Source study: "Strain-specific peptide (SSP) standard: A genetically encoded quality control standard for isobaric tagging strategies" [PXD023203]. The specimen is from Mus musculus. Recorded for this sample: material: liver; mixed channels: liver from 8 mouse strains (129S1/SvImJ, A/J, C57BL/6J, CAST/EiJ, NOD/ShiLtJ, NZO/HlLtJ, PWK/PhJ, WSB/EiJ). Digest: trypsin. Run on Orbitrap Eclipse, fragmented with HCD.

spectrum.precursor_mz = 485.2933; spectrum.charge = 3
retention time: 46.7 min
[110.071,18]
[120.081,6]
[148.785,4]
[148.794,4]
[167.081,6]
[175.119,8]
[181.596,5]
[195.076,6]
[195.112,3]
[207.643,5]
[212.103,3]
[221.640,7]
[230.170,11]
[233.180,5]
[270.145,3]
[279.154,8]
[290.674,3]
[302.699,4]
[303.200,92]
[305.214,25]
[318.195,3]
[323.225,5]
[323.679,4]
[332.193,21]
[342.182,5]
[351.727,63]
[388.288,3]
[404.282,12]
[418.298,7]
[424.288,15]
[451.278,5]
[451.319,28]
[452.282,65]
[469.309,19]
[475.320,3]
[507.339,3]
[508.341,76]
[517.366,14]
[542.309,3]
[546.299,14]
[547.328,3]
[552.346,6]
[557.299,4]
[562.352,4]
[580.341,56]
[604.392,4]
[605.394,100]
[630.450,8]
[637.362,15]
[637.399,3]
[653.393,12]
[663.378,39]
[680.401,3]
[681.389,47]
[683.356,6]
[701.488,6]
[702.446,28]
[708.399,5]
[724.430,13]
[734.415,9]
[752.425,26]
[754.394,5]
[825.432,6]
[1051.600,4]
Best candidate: (tmtpro)-FQTAPPGK(tmtpro), high, 99%
Mods: a TMTpro tag on the N-terminus and a TMTpro tag on K8; Theoretical neutral mass: 1452.8586 Da; Mass error: -0.4 ppm; Bonds covered: 7 of 7; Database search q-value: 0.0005; Measured neutral mass: 1452.858 Da; Order not shown by the fragments: none
Assigned peaks: 120.081: imm(F) | 195.112: int PP | 270.145: int TAP | 303.200: y3²⁺ | 305.214: whole tag | 351.727: y4²⁺ | 424.288: a1 | 451.319: y1 | 452.282: b1 | 508.341: y2 | 552.346: a2 | 580.341: b2 | 605.394: y3 | 653.393: a3 | 663.378: b3-H2O | 681.389: b3 | 702.446: y4 | 724.430: a4 | 734.415: b4-H2O | 752.425: b4